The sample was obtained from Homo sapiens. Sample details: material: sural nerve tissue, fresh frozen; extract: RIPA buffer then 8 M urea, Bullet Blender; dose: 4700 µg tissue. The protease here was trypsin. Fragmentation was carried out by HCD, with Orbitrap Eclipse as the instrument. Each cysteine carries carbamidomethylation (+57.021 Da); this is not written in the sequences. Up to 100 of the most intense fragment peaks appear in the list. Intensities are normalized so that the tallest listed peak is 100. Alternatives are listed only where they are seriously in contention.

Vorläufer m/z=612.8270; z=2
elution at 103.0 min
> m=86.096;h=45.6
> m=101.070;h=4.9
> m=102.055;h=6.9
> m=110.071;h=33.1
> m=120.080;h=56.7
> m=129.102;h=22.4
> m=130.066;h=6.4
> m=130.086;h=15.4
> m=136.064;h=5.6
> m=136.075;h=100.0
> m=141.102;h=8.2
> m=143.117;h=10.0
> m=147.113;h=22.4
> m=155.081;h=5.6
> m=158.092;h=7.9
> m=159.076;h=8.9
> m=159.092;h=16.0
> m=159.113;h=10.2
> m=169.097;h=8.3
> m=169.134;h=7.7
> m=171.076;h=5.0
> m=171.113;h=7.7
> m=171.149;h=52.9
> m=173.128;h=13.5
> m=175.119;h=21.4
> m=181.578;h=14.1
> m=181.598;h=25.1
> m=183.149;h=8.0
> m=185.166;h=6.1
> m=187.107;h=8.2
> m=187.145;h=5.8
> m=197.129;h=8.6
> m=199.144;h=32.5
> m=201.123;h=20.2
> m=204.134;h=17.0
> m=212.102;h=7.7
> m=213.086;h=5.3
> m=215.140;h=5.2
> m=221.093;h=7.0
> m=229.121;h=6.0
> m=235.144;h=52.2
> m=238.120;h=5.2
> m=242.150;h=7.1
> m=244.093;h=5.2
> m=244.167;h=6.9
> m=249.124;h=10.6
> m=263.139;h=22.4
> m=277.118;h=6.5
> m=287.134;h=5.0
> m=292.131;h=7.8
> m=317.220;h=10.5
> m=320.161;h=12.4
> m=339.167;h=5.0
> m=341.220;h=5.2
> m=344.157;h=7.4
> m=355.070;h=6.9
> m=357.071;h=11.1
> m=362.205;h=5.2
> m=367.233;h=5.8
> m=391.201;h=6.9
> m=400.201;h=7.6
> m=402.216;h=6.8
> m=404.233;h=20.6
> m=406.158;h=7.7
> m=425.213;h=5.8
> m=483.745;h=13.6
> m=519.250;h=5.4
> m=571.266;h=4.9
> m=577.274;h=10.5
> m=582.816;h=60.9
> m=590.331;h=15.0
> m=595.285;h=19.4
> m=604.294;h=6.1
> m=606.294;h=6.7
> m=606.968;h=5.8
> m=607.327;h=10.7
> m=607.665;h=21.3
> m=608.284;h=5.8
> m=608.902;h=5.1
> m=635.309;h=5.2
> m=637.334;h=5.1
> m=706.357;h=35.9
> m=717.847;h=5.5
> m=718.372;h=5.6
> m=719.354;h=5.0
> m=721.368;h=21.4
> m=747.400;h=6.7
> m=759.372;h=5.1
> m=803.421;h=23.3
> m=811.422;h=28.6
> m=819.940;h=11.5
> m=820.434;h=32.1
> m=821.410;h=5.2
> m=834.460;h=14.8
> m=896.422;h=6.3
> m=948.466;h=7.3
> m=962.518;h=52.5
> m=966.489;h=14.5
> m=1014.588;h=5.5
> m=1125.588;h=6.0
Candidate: VYGALMWSLGK
Probability: 70%
Runners-up: VYGALMW[+15.9949]ALGK, probability 15%
Different peptides fit this precursor.
Neutral mass: 1223.639 Da
Ions assigned, taking the likeliest candidate: imm Y 136.075 | y9 962.518 | a2 235.144 | imm L/I 86.096 | y1 147.113 | y1-H2O 129.102 | b2 263.139 | y6 721.368 | y2 204.134 | imm W 159.092 | y1-NH3 130.086 | y5 590.331 | y7 834.460 | b3 320.161 | y3 317.220 | y2-NH3 187.107 | internal YGA 292.131 | internal GAL 242.150 | b4 391.201 | y10 1125.588 | b7 821.410